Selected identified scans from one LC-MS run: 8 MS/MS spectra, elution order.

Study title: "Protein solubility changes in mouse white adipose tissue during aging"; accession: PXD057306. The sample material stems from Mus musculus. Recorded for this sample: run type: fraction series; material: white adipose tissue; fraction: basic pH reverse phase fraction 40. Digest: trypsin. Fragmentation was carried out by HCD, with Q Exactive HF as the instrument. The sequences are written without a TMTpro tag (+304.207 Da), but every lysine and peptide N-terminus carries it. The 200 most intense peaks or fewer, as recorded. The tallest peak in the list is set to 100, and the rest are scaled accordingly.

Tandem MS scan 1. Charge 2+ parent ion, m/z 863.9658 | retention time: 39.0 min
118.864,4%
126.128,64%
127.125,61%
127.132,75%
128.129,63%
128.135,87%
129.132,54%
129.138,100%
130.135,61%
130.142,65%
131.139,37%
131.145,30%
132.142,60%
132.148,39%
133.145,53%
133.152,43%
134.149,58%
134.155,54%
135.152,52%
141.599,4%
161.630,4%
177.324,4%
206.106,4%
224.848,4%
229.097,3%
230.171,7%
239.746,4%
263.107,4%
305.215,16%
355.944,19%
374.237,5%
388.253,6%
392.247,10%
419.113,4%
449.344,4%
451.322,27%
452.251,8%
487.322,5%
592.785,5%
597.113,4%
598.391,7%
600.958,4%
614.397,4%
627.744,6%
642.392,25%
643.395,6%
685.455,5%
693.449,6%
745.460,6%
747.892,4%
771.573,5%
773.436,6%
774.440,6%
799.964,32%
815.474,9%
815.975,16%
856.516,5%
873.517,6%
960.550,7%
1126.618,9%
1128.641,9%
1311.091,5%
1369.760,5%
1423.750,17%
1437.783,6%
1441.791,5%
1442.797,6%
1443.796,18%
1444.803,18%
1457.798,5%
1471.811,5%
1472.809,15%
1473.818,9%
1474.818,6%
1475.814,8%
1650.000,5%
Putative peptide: M(+15.99)M(+15.99)PASQFFK
ID confidence: near certain
Alternative assignments: -
From protein: Cytosolic 10-formyltetrahydrofolate dehydrogenase (Aldh1l1, Q8R0Y6); Residues: 299-307; Protein's organism: Mus musculus
What each peak is:
* 451.322 = y1
* 598.391 = y2
* 745.460 = y3
* 873.517 = y4
* 960.550 = y5
* 1128.641 = y7
* 452.251 = b1
* 305.215 = whole tag
* 126.128 = reporter ion
* 127.125 = reporter ion
* 127.132 = reporter ion
* 128.129 = reporter ion
* 128.135 = reporter ion
* 129.132 = reporter ion
* 129.138 = reporter ion
* 130.135 = reporter ion
* 130.142 = reporter ion
* 131.139 = reporter ion
* 131.145 = reporter ion
* 132.142 = reporter ion
* 132.148 = reporter ion
* 133.145 = reporter ion
* 133.152 = reporter ion
* 134.149 = reporter ion
* 134.155 = reporter ion
* 135.152 = reporter ion

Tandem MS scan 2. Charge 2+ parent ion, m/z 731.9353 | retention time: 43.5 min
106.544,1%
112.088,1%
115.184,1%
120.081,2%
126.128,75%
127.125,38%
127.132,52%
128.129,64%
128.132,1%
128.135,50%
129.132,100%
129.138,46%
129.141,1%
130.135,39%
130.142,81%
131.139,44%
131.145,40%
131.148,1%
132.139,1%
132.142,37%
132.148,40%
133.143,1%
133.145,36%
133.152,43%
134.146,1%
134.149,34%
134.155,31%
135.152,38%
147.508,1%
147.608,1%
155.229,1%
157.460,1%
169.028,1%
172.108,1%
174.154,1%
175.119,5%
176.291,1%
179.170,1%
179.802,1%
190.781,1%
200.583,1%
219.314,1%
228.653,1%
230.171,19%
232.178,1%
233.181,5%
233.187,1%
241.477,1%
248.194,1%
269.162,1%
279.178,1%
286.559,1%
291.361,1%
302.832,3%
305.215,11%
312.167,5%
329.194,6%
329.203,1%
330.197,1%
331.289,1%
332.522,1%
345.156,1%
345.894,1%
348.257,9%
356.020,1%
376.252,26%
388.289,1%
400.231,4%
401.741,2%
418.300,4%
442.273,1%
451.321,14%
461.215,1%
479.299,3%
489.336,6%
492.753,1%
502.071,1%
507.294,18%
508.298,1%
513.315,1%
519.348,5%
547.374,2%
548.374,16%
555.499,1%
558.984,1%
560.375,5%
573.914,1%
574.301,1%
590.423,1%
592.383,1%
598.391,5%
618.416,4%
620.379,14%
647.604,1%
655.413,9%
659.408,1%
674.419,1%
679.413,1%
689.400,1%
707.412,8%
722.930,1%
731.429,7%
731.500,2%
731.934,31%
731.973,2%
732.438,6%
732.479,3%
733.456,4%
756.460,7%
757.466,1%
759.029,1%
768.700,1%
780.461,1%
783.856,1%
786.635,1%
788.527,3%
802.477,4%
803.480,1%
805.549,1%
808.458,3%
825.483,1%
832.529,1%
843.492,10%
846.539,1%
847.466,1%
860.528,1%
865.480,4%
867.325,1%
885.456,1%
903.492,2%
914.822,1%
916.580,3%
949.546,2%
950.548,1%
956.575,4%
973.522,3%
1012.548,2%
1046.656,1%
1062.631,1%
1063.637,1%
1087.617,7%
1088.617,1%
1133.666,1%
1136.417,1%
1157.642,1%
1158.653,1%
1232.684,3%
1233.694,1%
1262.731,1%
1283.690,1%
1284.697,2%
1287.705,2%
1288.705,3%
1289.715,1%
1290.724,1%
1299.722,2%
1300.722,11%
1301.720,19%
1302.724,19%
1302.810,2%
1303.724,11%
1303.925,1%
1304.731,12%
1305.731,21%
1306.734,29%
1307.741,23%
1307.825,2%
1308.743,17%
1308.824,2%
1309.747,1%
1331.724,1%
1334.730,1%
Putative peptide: AMLSTGFK
ID confidence: near certain
Alternative assignments: -
What each peak is:
* 451.321 = y1
* 598.391 = y2
* 655.413 = y3
* 756.460 = y4
* 843.492 = y5
* 956.575 = y6
* 1087.617 = y7
* 376.252 = b1
* 507.294 = b2
* 620.379 = b3
* 707.412 = b4
* 808.458 = b5
* 865.480 = b6
* 1012.548 = b7
* 825.483 = y5-H2O
* 689.400 = b4-H2O
* 847.466 = b6-H2O
* 348.257 = a1
* 479.299 = a2
* 592.383 = a3
* 679.413 = a4
* 780.461 = a5
* 722.930 = parent-H2O^2
* 731.934 = parent^2
* 120.081 = imm F
* 305.215 = whole tag
* 126.128 = reporter ion
* 127.125 = reporter ion
* 127.132 = reporter ion
* 128.129 = reporter ion
* 128.132 = reporter ion
* 128.135 = reporter ion
* 129.132 = reporter ion
* 129.138 = reporter ion
* 129.141 = reporter ion
* 130.135 = reporter ion
* 130.142 = reporter ion
* 131.139 = reporter ion
* 131.145 = reporter ion
* 131.148 = reporter ion
* 132.139 = reporter ion
* 132.142 = reporter ion
* 132.148 = reporter ion
* 133.143 = reporter ion
* 133.145 = reporter ion
* 133.152 = reporter ion
* 134.146 = reporter ion
* 134.149 = reporter ion
* 134.155 = reporter ion
* 135.152 = reporter ion
* 508.298 = b2 M+1
* 732.438 = parent^2 M+1
* 757.466 = y4 M+1
* 1088.617 = y7 M+1
Likely co-fragmented peptide: ALANQFLAPGR, charge 2, m/z 731.43; its peaks: y1 175.119, y3 329.194, y4 400.231, b2 489.336, y5 513.315, b3 560.375, b4 674.419, b5 802.477, b6 949.546, y9 973.522, b7 1062.631, b8 1133.666

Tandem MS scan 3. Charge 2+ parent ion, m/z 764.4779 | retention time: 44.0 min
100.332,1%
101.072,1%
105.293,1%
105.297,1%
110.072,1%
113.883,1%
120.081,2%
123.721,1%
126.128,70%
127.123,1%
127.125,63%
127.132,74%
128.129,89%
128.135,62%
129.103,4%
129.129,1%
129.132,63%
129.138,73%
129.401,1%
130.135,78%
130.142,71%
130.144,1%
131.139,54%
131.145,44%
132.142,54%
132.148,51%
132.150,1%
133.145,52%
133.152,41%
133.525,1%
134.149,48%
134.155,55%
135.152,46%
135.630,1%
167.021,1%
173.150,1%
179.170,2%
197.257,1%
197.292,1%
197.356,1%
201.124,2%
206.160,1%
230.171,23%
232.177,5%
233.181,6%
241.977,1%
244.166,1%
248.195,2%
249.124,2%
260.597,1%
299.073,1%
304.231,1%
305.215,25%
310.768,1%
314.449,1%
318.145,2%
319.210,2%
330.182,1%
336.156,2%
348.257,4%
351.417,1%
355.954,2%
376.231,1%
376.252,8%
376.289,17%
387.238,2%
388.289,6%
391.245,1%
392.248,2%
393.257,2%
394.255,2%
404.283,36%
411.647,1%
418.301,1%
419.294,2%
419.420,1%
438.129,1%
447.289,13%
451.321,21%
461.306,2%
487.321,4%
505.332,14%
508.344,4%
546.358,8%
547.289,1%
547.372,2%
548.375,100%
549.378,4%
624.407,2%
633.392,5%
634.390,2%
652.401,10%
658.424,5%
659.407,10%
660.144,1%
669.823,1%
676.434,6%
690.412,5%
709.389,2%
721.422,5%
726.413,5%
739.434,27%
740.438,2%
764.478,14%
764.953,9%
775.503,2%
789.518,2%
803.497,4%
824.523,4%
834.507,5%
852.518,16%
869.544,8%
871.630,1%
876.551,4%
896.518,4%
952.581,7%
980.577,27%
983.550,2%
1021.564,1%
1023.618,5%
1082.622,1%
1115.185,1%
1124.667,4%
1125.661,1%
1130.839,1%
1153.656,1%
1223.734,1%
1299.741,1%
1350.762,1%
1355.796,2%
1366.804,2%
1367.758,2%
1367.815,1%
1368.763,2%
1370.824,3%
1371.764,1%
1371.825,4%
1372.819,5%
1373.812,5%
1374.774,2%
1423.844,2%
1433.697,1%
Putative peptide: VTFSLQPK
ID confidence: near certain
Alternative assignments: -
What each peak is:
* 451.321 = y1
* 548.375 = y2
* 676.434 = y3
* 789.518 = y4
* 876.551 = y5
* 1023.618 = y6
* 1124.667 = y7
* 404.283 = b1
* 505.332 = b2
* 652.401 = b3
* 739.434 = b4
* 852.518 = b5
* 980.577 = b6
* 658.424 = y3-H2O
* 659.407 = y3-NH3
* 487.321 = b2-H2O
* 721.422 = b4-H2O
* 834.507 = b5-H2O
* 376.289 = a1
* 624.407 = a3
* 824.523 = a5
* 952.581 = a6
* 764.478 = parent^2
* 201.124 = internal-SL
* 249.124 = internal-TF
* 318.145 = internal-TFS-H2O
* 336.156 = internal-TFS
* 101.072 = imm Q
* 120.081 = imm F
* 305.215 = whole tag
* 126.128 = reporter ion
* 127.123 = reporter ion
* 127.125 = reporter ion
* 127.132 = reporter ion
* 128.129 = reporter ion
* 128.135 = reporter ion
* 129.129 = reporter ion
* 129.132 = reporter ion
* 129.138 = reporter ion
* 130.135 = reporter ion
* 130.142 = reporter ion
* 130.144 = reporter ion
* 131.139 = reporter ion
* 131.145 = reporter ion
* 132.142 = reporter ion
* 132.148 = reporter ion
* 132.150 = reporter ion
* 133.145 = reporter ion
* 133.152 = reporter ion
* 134.149 = reporter ion
* 134.155 = reporter ion
* 135.152 = reporter ion
* 549.378 = y2 M+1
* 740.438 = b4 M+1
* 1125.661 = y7 M+1

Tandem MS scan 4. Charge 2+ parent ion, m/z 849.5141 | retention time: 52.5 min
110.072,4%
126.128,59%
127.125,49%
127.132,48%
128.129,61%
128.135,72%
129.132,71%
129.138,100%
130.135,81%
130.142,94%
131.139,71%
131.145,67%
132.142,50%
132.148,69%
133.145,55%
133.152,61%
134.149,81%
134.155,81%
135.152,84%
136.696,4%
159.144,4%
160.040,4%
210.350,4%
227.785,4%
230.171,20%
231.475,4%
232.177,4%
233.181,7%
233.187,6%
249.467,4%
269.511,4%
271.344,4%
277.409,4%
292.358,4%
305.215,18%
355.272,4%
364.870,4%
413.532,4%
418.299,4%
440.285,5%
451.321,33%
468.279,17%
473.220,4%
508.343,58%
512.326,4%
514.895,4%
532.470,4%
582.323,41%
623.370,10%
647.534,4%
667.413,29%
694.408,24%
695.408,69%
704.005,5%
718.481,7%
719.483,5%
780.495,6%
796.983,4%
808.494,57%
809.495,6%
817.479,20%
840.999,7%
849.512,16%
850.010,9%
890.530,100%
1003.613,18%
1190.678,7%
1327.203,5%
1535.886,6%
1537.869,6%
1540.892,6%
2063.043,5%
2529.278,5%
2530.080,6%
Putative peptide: YNILPVADGK
ID confidence: near certain
Alternative assignments: -
From protein: Pregnancy zone protein (Pzp, Q61838); Residues: 1348-1357; Protein's organism: Mus musculus
What each peak is:
* 451.321 = y1
* 508.343 = y2
* 623.370 = y3
* 694.408 = y4
* 890.530 = y6
* 1003.613 = y7
* 468.279 = b1
* 582.323 = b2
* 695.408 = b3
* 808.494 = b4
* 1190.678 = b8
* 440.285 = a1
* 667.413 = a3
* 780.495 = a4
* 840.999 = parent-NH3^2
* 849.512 = parent^2
* 305.215 = whole tag
* 126.128 = reporter ion
* 127.125 = reporter ion
* 127.132 = reporter ion
* 128.129 = reporter ion
* 128.135 = reporter ion
* 129.132 = reporter ion
* 129.138 = reporter ion
* 130.135 = reporter ion
* 130.142 = reporter ion
* 131.139 = reporter ion
* 131.145 = reporter ion
* 132.142 = reporter ion
* 132.148 = reporter ion
* 133.145 = reporter ion
* 133.152 = reporter ion
* 134.149 = reporter ion
* 134.155 = reporter ion
* 135.152 = reporter ion
* 809.495 = b4 M+1
* 850.010 = parent^2 M+1

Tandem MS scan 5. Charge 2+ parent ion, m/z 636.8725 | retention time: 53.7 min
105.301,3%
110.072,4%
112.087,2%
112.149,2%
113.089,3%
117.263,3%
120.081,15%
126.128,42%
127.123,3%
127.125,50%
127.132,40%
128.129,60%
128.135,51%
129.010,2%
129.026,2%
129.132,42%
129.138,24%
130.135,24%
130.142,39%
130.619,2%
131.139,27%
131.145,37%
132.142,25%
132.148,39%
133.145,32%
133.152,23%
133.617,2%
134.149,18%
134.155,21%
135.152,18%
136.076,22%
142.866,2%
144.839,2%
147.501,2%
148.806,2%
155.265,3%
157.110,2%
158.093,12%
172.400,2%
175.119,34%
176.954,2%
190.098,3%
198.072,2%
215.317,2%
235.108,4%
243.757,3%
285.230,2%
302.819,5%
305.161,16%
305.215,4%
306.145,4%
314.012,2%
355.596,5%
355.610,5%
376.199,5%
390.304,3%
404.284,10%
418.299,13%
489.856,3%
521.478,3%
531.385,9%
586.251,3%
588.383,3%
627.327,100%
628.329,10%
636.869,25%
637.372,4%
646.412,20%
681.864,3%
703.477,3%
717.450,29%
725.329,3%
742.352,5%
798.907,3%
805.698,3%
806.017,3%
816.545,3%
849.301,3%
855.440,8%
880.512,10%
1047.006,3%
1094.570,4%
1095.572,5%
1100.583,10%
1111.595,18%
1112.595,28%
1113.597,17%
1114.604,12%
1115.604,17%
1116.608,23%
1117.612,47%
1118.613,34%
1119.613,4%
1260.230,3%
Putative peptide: LIDAYAFR
ID confidence: near certain
Alternative assignments: -
From protein: Phosphorylase b kinase gamma catalytic chain, skeletal muscle/heart isoform (Phkg1, P07934); Residues: 346-353; Protein's organism: Mus musculus
What each peak is:
* 175.119 = y1
* 627.327 = y5
* 742.352 = y6
* 855.440 = y7
* 418.299 = b1
* 531.385 = b2
* 646.412 = b3
* 717.450 = b4
* 880.512 = b5
* 157.110 = y1-H2O
* 158.093 = y1-NH3
* 305.161 = y2-NH3
* 376.199 = y3-NH3
* 725.329 = y6-NH3
* 390.304 = a1
* 636.869 = parent^2
* 235.108 = internal-AY
* 306.145 = internal-AYA
* 112.087 = imm R-NH3
* 120.081 = imm F
* 136.076 = imm Y
* 305.215 = whole tag
* 126.128 = reporter ion
* 127.123 = reporter ion
* 127.125 = reporter ion
* 127.132 = reporter ion
* 128.129 = reporter ion
* 128.135 = reporter ion
* 129.132 = reporter ion
* 129.138 = reporter ion
* 130.135 = reporter ion
* 130.142 = reporter ion
* 131.139 = reporter ion
* 131.145 = reporter ion
* 132.142 = reporter ion
* 132.148 = reporter ion
* 133.145 = reporter ion
* 133.152 = reporter ion
* 134.149 = reporter ion
* 134.155 = reporter ion
* 135.152 = reporter ion
* 628.329 = y5 M+1
* 637.372 = parent^2 M+1

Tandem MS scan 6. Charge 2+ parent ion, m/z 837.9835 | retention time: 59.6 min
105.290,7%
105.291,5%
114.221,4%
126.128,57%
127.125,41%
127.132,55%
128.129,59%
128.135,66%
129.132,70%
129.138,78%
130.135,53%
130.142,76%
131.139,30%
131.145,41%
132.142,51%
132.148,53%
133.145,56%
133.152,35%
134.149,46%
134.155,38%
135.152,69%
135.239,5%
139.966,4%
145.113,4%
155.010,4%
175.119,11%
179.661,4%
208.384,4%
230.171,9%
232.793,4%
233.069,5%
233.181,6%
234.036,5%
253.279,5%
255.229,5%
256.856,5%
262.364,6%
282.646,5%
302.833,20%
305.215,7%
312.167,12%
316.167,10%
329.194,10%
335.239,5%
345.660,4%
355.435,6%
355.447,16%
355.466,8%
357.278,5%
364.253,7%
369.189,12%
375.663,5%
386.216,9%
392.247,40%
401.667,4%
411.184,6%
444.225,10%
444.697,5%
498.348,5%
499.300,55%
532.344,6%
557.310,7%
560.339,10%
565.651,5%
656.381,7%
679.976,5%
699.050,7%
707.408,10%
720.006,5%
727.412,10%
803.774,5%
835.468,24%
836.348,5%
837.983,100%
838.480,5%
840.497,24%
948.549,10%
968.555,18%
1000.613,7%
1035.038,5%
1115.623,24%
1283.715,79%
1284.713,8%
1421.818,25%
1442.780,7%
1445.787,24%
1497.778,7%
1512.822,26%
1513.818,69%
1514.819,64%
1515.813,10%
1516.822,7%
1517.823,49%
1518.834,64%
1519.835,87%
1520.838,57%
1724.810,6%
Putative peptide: SPAFQLVELGPGR
ID confidence: near certain
Alternative assignments: -
From protein: Protein arginine methyltransferase NDUFAF7, mitochondrial (Ndufaf7, Q9CWG8); Residues: 110-122; Protein's organism: Mus musculus
What each peak is:
* 175.119 = y1
* 329.194 = y3
* 386.216 = y4
* 499.300 = y5
* 727.412 = y7
* 840.497 = y8
* 968.555 = y9
* 1115.623 = y10
* 1283.715 = y12
* 392.247 = b1
* 560.339 = b3
* 707.408 = b4
* 835.468 = b5
* 948.549 = b6
* 312.167 = y3-NH3
* 369.189 = y4-NH3
* 364.253 = a1
* 532.344 = a3
* 837.983 = parent^2
* 316.167 = internal-PAF
* 444.225 = internal-PAFQ
* 557.310 = internal-PAFQL
* 656.381 = internal-PAFQLV
* 305.215 = whole tag
* 126.128 = reporter ion
* 127.125 = reporter ion
* 127.132 = reporter ion
* 128.129 = reporter ion
* 128.135 = reporter ion
* 129.132 = reporter ion
* 129.138 = reporter ion
* 130.135 = reporter ion
* 130.142 = reporter ion
* 131.139 = reporter ion
* 131.145 = reporter ion
* 132.142 = reporter ion
* 132.148 = reporter ion
* 133.145 = reporter ion
* 133.152 = reporter ion
* 134.149 = reporter ion
* 134.155 = reporter ion
* 135.152 = reporter ion
* 838.480 = parent^2 M+1
* 1284.713 = y12 M+1

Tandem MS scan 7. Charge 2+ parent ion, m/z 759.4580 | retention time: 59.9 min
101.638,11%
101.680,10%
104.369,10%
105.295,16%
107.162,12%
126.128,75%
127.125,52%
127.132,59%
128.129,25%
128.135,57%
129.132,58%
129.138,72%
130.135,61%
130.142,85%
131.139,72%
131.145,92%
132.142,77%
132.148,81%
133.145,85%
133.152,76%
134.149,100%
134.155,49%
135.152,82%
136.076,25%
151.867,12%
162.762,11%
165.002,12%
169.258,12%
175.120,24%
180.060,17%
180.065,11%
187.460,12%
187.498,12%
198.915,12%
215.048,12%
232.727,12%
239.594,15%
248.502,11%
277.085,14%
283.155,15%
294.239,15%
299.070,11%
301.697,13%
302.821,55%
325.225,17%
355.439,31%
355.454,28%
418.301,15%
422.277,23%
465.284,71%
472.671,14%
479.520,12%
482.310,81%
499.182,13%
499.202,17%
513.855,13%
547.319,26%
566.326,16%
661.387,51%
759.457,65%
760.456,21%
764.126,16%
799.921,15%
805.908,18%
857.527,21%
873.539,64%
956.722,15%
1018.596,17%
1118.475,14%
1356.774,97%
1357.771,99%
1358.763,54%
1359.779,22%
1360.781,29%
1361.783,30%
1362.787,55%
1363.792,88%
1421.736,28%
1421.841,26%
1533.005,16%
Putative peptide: LNEVLYPPLR
ID confidence: very likely
Alternative assignments: -
From protein: 1-phosphatidylinositol 4,5-bisphosphate phosphodiesterase beta-3 (Plcb3, P51432); Residues: 259-268; Protein's organism: Mus musculus
What each peak is:
* 175.120 = y1
* 482.310 = y4
* 857.527 = y7
* 418.301 = b1
* 661.387 = b3
* 873.539 = b5
* 465.284 = y4-NH3
* 1018.596 = b6-H2O
* 759.457 = parent^2
* 136.076 = imm Y
* 126.128 = reporter ion
* 127.125 = reporter ion
* 127.132 = reporter ion
* 128.129 = reporter ion
* 128.135 = reporter ion
* 129.132 = reporter ion
* 129.138 = reporter ion
* 130.135 = reporter ion
* 130.142 = reporter ion
* 131.139 = reporter ion
* 131.145 = reporter ion
* 132.142 = reporter ion
* 132.148 = reporter ion
* 133.145 = reporter ion
* 133.152 = reporter ion
* 134.149 = reporter ion
* 134.155 = reporter ion
* 135.152 = reporter ion

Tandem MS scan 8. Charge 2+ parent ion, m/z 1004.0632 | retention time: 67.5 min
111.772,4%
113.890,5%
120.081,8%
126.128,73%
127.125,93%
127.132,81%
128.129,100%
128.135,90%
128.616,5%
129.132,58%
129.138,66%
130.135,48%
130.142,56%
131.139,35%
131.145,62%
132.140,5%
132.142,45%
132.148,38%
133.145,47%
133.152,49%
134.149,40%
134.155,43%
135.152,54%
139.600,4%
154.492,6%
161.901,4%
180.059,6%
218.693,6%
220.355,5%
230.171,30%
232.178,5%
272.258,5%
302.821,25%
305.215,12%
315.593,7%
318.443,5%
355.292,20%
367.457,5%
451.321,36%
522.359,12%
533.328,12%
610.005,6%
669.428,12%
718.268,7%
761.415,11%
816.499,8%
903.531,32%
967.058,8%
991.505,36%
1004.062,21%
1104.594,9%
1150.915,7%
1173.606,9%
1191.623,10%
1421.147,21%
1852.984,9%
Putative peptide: LDNNTELSFFAK
ID confidence: near certain
Alternative assignments: -
From protein: Isocitrate dehydrogenase [NADP] cytoplasmic (Idh1, O88844); Residues: 346-357; Protein's organism: Mus musculus
What each peak is:
* 451.321 = y1
* 522.359 = y2
* 669.428 = y3
* 816.499 = y4
* 903.531 = y5
* 533.328 = b2
* 761.415 = b4
* 991.505 = b6
* 1104.594 = b7
* 1191.623 = b8
* 1173.606 = b8-H2O
* 1004.062 = parent^2
* 120.081 = imm F
* 305.215 = whole tag
* 126.128 = reporter ion
* 127.125 = reporter ion
* 127.132 = reporter ion
* 128.129 = reporter ion
* 128.135 = reporter ion
* 129.132 = reporter ion
* 129.138 = reporter ion
* 130.135 = reporter ion
* 130.142 = reporter ion
* 131.139 = reporter ion
* 131.145 = reporter ion
* 132.140 = reporter ion
* 132.142 = reporter ion
* 132.148 = reporter ion
* 133.145 = reporter ion
* 133.152 = reporter ion
* 134.149 = reporter ion
* 134.155 = reporter ion
* 135.152 = reporter ion